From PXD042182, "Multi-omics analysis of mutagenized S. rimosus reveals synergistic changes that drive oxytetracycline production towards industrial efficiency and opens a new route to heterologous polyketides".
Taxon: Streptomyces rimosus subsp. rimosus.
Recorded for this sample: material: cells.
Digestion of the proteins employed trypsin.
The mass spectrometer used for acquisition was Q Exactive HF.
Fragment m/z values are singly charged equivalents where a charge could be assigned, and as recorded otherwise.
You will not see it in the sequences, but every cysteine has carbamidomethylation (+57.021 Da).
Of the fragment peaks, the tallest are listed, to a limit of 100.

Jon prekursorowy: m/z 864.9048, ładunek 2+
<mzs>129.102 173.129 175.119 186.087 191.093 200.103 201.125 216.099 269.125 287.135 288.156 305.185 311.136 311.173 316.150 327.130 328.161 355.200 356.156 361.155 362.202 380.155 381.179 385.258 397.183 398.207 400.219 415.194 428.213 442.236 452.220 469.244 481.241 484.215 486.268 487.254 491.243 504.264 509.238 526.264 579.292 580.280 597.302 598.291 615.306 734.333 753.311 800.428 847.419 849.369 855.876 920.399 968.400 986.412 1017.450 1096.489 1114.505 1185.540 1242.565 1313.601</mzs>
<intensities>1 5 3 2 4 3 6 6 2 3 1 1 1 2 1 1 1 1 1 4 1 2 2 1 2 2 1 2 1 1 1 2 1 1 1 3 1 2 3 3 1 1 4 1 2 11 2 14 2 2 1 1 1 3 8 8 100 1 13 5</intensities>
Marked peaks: 362.20 (y3 +SQK); 491.24 (y4 +E); 734.33 (y7 +GGE); 849.37 (y8 +D); 920.40 (y9 +A); 1017.45 (y10 +P); 1114.51 (y11 +P); 1185.54 (y12 +A); 1242.57 (y13 +G); 1313.60 (y14 +A); 201.13 (b2 +SL); 288.16 (b3 +S); 487.25 (b5 +QA); 615.31 (b7 +GA); 129.10 (y1-H2O); 1096.49 (y11-H2O); 398.21 (b4-H2O); 469.24 (b5-H2O); 526.26 (b6-H2O); 597.30 (b7-H2O); 598.29 (b7-NH3); 173.13 (a2); 200.10 (int. QA); 216.10 (int. SQ); 269.13 (int. SQA-H2O); 287.14 (int. SQA); 328.16 (int. QAGA); 381.18 (int. PPAD); 400.22 (int. LSQA)
Sequence: SLSQAGAPPADGGEESQK
Assignment confidence: 0.99
Formula: C70H113N21O30
Calculated monoisotopic mass: 1727.7962 Da
Matched intensity: 75%
Species: Streptomyces rimosus